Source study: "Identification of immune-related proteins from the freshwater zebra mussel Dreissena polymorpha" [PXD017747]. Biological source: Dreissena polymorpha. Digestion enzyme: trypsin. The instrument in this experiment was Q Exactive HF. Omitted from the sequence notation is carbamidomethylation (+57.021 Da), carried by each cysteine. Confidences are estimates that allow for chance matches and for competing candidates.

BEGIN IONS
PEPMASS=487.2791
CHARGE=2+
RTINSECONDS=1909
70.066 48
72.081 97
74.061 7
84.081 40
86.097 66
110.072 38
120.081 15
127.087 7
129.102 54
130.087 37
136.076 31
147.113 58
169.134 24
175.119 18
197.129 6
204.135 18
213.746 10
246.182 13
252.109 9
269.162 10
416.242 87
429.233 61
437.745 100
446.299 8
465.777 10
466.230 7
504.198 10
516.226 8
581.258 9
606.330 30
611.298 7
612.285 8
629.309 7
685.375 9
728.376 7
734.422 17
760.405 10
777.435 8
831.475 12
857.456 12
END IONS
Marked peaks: 147.113 y1 +K | 246.182 y2 +V | 446.299 y4 +SL | 606.330 y5 +C | 734.422 y6 +K | 831.475 y7 +P | 416.242 y7++ | 728.376 b6 | 129.102 y1-H2O | 130.087 y1-NH3 | 685.375 PKCSLV internal | 70.066 imm P | 72.081 imm V | 84.081 imm K-NH3 | 86.097 imm L/I
Rank 1: [+43.0058]-VPKCSLVK
Assignment confidence: 70%
Other possibilities: VPK[+43.0058]CSLVK, 15%
Localization is not certain.
Source protein: Sushi, von Willebrand factor type A, EGF and pentraxin domain-containing protein 1 (DPMN_082738, A0A9D3Y9T2) | Location: 3018-3025 | Species: Dreissena polymorpha | Observed mass: 972.544 Da